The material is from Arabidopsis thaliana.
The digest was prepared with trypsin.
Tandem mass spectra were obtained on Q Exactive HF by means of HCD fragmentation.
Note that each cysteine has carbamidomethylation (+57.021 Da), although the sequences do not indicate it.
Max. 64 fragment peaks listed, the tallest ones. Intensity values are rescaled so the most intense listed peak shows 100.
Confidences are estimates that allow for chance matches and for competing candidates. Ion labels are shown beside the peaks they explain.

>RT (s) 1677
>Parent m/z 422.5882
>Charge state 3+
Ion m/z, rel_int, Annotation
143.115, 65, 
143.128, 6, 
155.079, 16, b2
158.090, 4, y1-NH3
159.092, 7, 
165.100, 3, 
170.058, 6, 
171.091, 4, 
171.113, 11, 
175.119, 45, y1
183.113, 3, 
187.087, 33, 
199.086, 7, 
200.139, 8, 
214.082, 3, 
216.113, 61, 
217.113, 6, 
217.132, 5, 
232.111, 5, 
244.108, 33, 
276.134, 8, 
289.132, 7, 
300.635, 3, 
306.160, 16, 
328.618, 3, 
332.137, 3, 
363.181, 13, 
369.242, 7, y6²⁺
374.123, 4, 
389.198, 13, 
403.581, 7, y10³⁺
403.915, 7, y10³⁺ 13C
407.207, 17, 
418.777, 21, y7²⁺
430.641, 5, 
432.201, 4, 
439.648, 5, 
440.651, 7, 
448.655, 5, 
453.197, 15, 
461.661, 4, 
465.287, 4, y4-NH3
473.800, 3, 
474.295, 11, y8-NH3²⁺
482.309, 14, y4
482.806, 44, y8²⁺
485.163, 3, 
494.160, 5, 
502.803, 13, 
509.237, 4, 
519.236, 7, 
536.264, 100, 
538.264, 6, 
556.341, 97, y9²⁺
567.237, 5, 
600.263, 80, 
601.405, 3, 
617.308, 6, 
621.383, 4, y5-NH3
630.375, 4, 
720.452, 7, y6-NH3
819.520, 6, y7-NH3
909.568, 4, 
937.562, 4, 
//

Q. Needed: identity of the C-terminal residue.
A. R, that is, arginine.

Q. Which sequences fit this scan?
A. GPFQVVRPPLR
Chance of being right: 0.99